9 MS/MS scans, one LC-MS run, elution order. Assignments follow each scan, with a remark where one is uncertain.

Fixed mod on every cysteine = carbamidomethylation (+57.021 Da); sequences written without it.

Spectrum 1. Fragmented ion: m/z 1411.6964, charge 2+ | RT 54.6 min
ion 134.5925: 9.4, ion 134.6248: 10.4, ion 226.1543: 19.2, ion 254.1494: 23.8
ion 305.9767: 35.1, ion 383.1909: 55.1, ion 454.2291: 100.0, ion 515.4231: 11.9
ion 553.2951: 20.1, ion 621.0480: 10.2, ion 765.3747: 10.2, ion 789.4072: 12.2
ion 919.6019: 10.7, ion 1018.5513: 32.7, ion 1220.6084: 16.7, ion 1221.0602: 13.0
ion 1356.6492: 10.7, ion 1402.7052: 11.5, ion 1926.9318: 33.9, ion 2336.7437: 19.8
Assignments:
226.15,a2
254.15,b2
383.19,b3
454.23,b4
553.30,b5
765.37,b7-H2O
789.41,y7
1018.55,y9
1220.61,y11
1402.71,prec-H2O++
1926.93,y18
Sequence: [Delta:H(2)C(2)]-NLEAVETLGSTSTICSDKTGTLTQNR
Certainty: weak, 40%
Also possible: anything else (weak, 60%)

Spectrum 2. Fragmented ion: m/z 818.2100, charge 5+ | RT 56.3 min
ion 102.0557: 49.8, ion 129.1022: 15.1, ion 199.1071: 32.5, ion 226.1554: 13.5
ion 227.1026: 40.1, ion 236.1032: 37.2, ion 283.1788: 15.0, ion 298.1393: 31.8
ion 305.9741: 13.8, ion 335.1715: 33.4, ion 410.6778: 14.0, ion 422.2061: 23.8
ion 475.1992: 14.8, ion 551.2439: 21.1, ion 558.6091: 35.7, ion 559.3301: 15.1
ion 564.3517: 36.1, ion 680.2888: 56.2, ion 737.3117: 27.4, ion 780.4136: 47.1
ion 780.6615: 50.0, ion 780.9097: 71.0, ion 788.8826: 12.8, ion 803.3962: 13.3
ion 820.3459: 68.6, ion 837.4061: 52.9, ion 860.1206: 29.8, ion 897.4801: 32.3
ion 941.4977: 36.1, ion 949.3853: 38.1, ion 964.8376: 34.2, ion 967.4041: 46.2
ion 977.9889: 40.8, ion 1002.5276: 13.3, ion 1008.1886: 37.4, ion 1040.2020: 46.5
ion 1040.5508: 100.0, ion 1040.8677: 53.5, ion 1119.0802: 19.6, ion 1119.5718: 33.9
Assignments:
102.06,imm. E
129.10,y1-H2O
298.14,internal PEA
558.61,y16+++
559.33,y5
788.88,y15++
803.40,y7
837.41,y16++
897.48,y26+++
964.84,y28+++
977.99,y19++
1002.53,y9
1040.20,y30+++
1119.08,y22++
Sequence: VHVSEEGTEPEAMLQVLGPKPALPAGTEDTAKEDAANRK isolated at M+1
Certainty: weak, 60%
Also possible: VHVSEEGTEPEAMLQ[Deamidated]VLGPKPALPAGTEDTAKEDAANRK (very weak, 25%); anything else (very weak, 15%)

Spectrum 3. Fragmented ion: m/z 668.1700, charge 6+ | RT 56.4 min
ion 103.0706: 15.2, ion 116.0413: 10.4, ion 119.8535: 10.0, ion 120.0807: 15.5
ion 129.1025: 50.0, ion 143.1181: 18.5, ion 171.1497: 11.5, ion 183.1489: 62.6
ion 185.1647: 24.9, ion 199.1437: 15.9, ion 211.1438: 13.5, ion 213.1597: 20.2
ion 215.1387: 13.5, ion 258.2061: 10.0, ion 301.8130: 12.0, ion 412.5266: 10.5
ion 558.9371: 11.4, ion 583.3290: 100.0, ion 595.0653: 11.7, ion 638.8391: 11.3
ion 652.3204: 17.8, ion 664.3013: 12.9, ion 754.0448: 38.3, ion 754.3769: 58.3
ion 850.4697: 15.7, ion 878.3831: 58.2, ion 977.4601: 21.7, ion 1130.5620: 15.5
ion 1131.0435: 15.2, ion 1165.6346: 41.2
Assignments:
120.08,imm. F
171.15,internal VV-CO
183.15,internal PL-CO
185.16,internal VL-CO
199.14,internal VV
211.14,internal PL
213.16,internal VL
583.33,y10++
638.84,y11-H2O++
664.30,b6
754.04,y21+++
754.38,y13-NH3++
878.38,b8
977.46,b9
1130.56,y21++
Sequence: KYADGEVDVVVLEDPLPGGKGHDSTEEPPLFSSHKPR isolated at M+2
Certainty: weak, 60%
Also possible: anything else (weak, 40%)

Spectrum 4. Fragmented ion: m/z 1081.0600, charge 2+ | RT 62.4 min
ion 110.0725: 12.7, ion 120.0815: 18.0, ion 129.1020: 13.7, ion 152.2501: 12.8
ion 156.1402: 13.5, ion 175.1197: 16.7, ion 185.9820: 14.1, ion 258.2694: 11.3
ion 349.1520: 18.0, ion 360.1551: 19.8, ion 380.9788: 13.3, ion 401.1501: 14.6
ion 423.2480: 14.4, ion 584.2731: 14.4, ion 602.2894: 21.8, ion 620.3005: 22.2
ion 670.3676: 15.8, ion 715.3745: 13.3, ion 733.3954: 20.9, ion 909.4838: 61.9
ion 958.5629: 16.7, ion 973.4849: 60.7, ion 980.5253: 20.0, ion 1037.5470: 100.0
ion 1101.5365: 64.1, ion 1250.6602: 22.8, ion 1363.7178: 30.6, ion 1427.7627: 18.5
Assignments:
120.08,imm. F
175.12,y1
349.15,b3
602.29,b6-H2O
620.30,b6
670.37,y7-CH4SO
715.37,b7-H2O
733.40,b7
973.48,y10
980.53,y11-CH4SO
1037.55,y12-CH4SO
1101.54,y12
1250.66,y14-CH4SO
1427.76,y15
Sequence: SNFSLAILNVGAPAAGM[Oxidation]NAAVR isolated at M+1
Certainty: moderate, 75%
Also possible: SNFSLAILN[Deamidated]VGAPAAGM[Oxidation]NAAVR (very weak, 10%); anything else (very weak, 15%)

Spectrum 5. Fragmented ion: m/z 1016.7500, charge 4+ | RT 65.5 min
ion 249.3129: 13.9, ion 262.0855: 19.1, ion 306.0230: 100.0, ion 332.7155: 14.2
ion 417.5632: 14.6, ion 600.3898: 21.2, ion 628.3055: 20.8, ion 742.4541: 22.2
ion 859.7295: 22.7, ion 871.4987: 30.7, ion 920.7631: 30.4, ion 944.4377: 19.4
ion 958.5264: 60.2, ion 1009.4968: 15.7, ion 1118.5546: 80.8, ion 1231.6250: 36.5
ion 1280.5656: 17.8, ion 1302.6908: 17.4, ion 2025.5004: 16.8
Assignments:
262.09,b2
600.39,y5
742.45,y7
871.50,y8
920.76,b26+++
944.44,b27+++
958.53,y9
1118.55,y10
1231.63,y11
1302.69,y12
Sequence: NM[Oxidation]KLADDVDLEQVANETHGHVGADLAALCSEAALQAIR isolated at M+2
Certainty: weak, 50%
Also possible: NM[Oxidation]KLADDVDLEQVAN[Deamidated]ETHGHVGADLAALCSEAALQAIR isolated at M+1 (very weak, 10%); anything else (weak, 40%)

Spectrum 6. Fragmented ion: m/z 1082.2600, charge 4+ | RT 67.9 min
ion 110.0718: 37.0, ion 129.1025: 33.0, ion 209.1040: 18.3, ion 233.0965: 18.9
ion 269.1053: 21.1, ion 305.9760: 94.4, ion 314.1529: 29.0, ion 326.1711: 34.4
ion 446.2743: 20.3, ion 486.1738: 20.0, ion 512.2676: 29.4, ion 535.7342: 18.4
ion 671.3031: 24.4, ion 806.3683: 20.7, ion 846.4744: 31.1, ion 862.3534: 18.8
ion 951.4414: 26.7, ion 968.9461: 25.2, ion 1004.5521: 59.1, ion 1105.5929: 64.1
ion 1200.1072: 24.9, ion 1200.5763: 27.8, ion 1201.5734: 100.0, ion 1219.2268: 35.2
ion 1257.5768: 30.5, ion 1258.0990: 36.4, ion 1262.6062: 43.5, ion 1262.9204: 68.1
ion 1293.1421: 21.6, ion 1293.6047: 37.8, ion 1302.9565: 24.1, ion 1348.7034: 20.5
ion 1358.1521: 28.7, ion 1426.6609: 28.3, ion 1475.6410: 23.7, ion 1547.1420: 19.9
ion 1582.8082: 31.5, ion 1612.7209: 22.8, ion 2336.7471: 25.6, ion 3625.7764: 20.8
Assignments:
110.07,imm. H
209.10,internal AH
233.10,b2
269.11,internal HM
314.15,b3-H2O
446.27,y4
671.30,b6
806.37,b13++
846.47,y7
862.35,b14-NH3++
951.44,y26+++
1004.55,y9
1105.59,y10
1200.58,y22++
1219.23,y32+++
1258.10,y23++
1262.92,y33+++
1293.60,y24++
1348.70,y12
1358.15,y25++
1426.66,y26++
1547.14,b27++
1582.81,y14
Sequence: MTVAHMWFDNQIHEADTTEN[Deamidated]QSGVSFDKTSATWLALSR
Certainty: moderate, 65%
Also possible: MTVAHMWFDNQIHEADTTENQ[Deamidated]SGVSFDKTSATWLALSR (very weak, 15%); anything else (very weak, 20%)

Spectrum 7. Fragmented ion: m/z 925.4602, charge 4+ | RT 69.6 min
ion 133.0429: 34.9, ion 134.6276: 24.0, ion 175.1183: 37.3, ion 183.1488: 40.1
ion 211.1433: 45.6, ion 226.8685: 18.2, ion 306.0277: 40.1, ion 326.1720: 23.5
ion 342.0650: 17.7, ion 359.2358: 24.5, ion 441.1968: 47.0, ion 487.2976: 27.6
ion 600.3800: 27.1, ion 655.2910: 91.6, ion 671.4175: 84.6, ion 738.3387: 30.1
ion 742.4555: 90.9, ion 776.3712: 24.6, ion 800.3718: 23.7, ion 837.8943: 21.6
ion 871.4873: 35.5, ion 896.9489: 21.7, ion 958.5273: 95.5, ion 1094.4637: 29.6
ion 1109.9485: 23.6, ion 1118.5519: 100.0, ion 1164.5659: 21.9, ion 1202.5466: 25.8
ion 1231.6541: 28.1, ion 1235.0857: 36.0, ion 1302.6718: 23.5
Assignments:
133.04,imm. C(cam)
175.12,y1
183.15,a2
211.14,b2
326.17,b3
359.24,y3
441.20,b4
487.30,y4
600.38,y5
655.29,b6
671.42,y6
738.34,b21+++
742.46,y7
958.53,y9
1118.55,y10
1302.67,y12
Sequence: [Delta:H(2)C(2)]-LADDVDLEQVANETHGHVGADLAALCSEAALQAIR
Certainty: weak, 40%
Also possible: anything else (weak, 60%)

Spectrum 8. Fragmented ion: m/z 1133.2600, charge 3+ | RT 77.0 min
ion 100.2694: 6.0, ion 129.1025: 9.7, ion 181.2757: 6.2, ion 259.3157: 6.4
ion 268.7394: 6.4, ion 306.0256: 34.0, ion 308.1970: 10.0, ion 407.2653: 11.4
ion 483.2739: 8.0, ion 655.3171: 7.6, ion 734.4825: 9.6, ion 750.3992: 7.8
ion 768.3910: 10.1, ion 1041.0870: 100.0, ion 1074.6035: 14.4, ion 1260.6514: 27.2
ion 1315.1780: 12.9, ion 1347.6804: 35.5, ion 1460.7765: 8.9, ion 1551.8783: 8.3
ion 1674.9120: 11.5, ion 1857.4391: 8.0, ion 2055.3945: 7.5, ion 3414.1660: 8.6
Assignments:
129.10,y1-H2O
655.32,b5
768.39,b6
1041.09,y19-H2O++
1315.18,y24++
Sequence: KYSEFLPSMQSAQGLITQVDKLSEDIDLLK isolated at M+1
Certainty: weak, 60%
Also possible: anything else (weak, 40%)

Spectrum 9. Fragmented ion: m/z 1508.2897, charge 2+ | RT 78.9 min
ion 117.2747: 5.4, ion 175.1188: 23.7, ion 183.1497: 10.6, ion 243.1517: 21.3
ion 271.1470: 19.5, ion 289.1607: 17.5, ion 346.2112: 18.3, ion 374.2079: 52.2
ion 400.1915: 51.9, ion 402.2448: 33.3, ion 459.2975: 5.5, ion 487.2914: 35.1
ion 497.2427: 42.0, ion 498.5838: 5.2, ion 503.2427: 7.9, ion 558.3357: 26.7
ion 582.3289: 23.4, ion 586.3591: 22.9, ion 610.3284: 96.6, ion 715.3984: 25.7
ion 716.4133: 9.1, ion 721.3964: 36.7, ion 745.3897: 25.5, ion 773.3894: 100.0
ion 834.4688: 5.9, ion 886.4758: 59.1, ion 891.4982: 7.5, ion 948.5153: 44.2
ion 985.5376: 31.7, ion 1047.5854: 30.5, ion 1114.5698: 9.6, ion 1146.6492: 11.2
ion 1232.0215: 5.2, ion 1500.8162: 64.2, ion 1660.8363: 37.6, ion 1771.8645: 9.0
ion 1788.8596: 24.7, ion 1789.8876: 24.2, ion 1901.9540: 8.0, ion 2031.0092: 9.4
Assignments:
175.12,y1
243.15,a2
271.15,b2
289.16,y2
374.21,internal PIY
400.19,b3
402.24,y3
487.29,internal PIYL
497.24,b4
558.34,y5
582.33,a5
586.36,internal PIYLV
610.33,b5
715.40,internal PIYLVE
721.40,y6
745.39,a6
773.39,b6
834.47,y7
886.48,b7
891.50,y8
948.52,y9
985.54,b8
1047.59,y10
1114.57,b9
1146.65,y11
1500.82,y14
1660.84,y15
1771.86,y16-NH3
1901.95,y17
2031.01,y18
Sequence: [Delta:H(2)C(2)]-LMEPIYLVEIQCPEQVVGGIYGVLNR
Certainty: strong, 90%
Also possible: nothing close
Modifications: an acetaldehyde adduct on the N-terminus | Precursor mass error: +1.3 ppm | Matched intensity: 89%

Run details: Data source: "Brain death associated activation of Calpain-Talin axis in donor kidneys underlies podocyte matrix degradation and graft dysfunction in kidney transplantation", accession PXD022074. Biological source: Homo sapiens. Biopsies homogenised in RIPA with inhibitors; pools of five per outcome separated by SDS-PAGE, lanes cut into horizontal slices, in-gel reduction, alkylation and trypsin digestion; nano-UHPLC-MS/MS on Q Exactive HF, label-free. Conditions of this sample: run type: fraction series; material: kidney cortex biopsy, pooled; fraction: gel slice 08. The sample was digested using trypsin. Spectra from Q Exactive HF.